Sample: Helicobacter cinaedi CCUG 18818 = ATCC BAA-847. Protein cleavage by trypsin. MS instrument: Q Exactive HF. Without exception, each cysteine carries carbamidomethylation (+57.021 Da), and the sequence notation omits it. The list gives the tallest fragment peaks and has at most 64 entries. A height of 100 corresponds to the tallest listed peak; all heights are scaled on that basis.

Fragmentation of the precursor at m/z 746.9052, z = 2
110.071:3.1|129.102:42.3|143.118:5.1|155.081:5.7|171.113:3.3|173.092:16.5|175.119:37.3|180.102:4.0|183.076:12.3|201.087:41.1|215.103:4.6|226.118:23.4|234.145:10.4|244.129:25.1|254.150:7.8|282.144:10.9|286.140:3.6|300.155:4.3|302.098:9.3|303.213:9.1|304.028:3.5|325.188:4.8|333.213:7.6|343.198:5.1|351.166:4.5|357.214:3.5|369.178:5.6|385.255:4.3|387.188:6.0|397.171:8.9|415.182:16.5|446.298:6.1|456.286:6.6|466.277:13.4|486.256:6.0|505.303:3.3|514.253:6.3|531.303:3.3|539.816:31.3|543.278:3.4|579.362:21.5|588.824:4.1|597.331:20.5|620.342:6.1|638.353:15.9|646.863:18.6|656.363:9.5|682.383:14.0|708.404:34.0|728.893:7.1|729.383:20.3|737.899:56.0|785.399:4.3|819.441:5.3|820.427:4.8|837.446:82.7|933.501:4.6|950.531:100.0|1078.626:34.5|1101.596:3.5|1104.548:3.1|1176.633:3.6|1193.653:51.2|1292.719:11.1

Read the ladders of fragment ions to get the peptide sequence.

A precursor at m/z 746.9052 with charge 2+ means a neutral mass of 1491.796 Da.

y series, C-terminal end first, starting from the mass of water plus a proton (19.018):
y1 175.119: +156.101 = R
y2 303.213: +128.094 = K
y3 466.277: +163.064 = Y
y4 579.362: +113.085 = L/I
y5 708.404: +129.042 = E
y6 837.446: +129.042 = E
y7 950.531: +113.085 = L/I
y8 1078.626: +128.095 = K
y9 1193.653: +115.027 = D
y10 1292.719: +99.066 = V
Interval from the last y ion to the full peptide (MH+): 200.08 = a gap, perhaps A + E

The b ladder begins at 1.007 (a proton) and is read from the N-terminus:
b2 201.087: +200.080 = a gap, perhaps A + E
b3 300.155: +99.068 = V
b4 415.182: +115.027 = D
b5 543.278: +128.096 = K
b6 656.363: +113.085 = L/I
b7 785.399: +129.036 = E

Reading, N- to C-terminus: [200.080]VDKLEELYKR (unresolved stretches are given as masses). L = Leu or Ile.

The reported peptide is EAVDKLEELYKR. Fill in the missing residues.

200.080 Da is EA, whose residues add up to 200.080.
Peptide mass: 1491.793 Da (calculated).

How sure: 99%
Fragment assignments: y1+ 175.119; y2+ 303.213; y3+ 466.277; y4+ 579.362; y5+ 708.404; y6+ 837.446; y7+ 950.531; y8+ 1078.626; y8++ 539.816; y9+ 1193.653; y9++ 597.331; y10+ 1292.719; y10++ 646.863; y11++ 682.383; b2+ 201.087; b3+ 300.155; b4+ 415.182; b5+ 543.278; b6+ 656.363; b7+ 785.399; y6-H2O+ 819.441; y6-NH3+ 820.427; y7-NH3+ 933.501; y8-NH3++ 531.303; y9-NH3+ 1176.633; b2-H2O+ 183.076; b3-H2O+ 282.144; b4-H2O+ 397.171; b6-H2O+ 638.353; a2+ 173.092; a4+ 387.188; prec-H2O++ 737.899; int(AV-CO) 143.118; int(AV) 171.113; int(VD) 215.103; int(DK) 244.129; int(AVD) 286.140; int(VDK) 343.198; int(DKL) 357.214; int(DKLE) 486.256